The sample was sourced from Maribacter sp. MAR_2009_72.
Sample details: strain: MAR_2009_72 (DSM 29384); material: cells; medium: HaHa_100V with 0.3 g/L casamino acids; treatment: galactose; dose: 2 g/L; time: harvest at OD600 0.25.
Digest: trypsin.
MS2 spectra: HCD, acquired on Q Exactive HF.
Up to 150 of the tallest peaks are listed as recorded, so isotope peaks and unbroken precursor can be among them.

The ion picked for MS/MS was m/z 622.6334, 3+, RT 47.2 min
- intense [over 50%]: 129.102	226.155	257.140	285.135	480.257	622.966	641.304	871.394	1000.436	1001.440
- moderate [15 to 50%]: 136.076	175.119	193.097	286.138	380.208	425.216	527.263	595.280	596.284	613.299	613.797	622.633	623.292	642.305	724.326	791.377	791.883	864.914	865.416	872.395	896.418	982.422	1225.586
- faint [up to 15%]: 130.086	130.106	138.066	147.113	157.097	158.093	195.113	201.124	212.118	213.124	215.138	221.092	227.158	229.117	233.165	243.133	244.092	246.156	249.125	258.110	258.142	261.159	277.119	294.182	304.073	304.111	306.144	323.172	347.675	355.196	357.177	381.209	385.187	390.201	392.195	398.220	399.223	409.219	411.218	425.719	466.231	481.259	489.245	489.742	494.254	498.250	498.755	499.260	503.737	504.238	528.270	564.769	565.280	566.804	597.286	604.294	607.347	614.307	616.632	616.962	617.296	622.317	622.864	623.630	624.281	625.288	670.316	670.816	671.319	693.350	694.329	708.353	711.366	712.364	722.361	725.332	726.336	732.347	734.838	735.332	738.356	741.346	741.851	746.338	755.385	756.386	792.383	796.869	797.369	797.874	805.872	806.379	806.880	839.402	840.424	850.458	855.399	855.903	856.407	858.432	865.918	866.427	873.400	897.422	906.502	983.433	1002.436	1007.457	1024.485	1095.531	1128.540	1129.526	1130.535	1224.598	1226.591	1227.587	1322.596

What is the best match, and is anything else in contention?
HFLENPKEFEDAYAR
How sure: 99%
Other possibilities: n/a

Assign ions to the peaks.
175.119 y1
246.156 y2
409.219 y3
480.257 y4
595.280 y5
724.326 y6
871.394 y7
1000.436 y8
1128.540 y9
564.769 y9 2+
1225.586 y10
613.299 y10 2+
670.316 y11 2+
734.838 y12 2+
791.377 y13 2+
864.914 y14 2+
285.135 b2
398.220 b3
527.263 b4
641.304 b5
738.356 b6
498.250 b8 2+
158.093 y1-NH3
392.195 y3-NH3
982.422 y8-H2O
604.294 y10-H2O 2+
1322.596 y11-NH3
855.903 y14-H2O 2+
380.208 b3-H2O
624.281 b5-NH3
425.216 b7-NH3 2+
489.245 b8-H2O 2+
257.140 a2
616.632 parent-H2O 3+
616.962 parent-NH3 3+
622.633 parent 3+
215.138 int. LE-CO
226.155 int. PK
233.165 int. FL-CO
243.133 int. LE
244.092 int. EN
249.125 int. EF-CO
261.159 int. FL
277.119 int. EF
306.144 int. AYA
355.196 int. PKE
357.177 int. LEN
390.201 int. FLE
746.338 int. PKEFED
136.076 Y immonium
227.158 int. PK isotope
258.142 a2 isotope
286.138 b2 isotope
381.209 b3-H2O isotope
399.223 b3 isotope
425.719 b7-NH3 2+ isotope
481.259 y4 isotope
489.742 b8-H2O 2+ isotope
498.755 b8 2+ isotope
499.260 b8 2+ 2nd isotope
528.270 b4 isotope
596.284 y5 isotope
597.286 y5 2nd isotope
613.797 y10 2+ isotope
617.296 parent-NH3 3+ isotope
622.966 parent 3+ isotope
625.288 b5-NH3 isotope
642.305 b5 isotope
670.816 y11 2+ isotope
671.319 y11 2+ 2nd isotope
725.332 y6 isotope
726.336 y6 2nd isotope
791.883 y13 2+ isotope
792.383 y13 2+ 2nd isotope
856.407 y14-H2O 2+ isotope
865.416 y14 2+ isotope
865.918 y14 2+ 2nd isotope
866.427 y14 2+ 3rd isotope
872.395 y7 isotope
873.400 y7 2nd isotope
983.433 y8-H2O isotope
1001.440 y8 isotope
1002.436 y8 2nd isotope
1226.591 y10 isotope
1227.587 y10 2nd isotope

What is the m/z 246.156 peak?
The peak at m/z 246.156 comes from y2, that is, the last 2 residues (AR), charge 1+.

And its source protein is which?
Catalase-peroxidase (katG, A0A223V5G8, Maribacter cobaltidurans), residues 405 to 419.

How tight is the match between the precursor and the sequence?
Taking 622.6321 as the calculated m/z, the error equals +2.1 ppm.

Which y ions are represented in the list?
y1, y2, y3, y4, y5, y6, y7, y8, y9, y10, y11, y12, y13 and y14.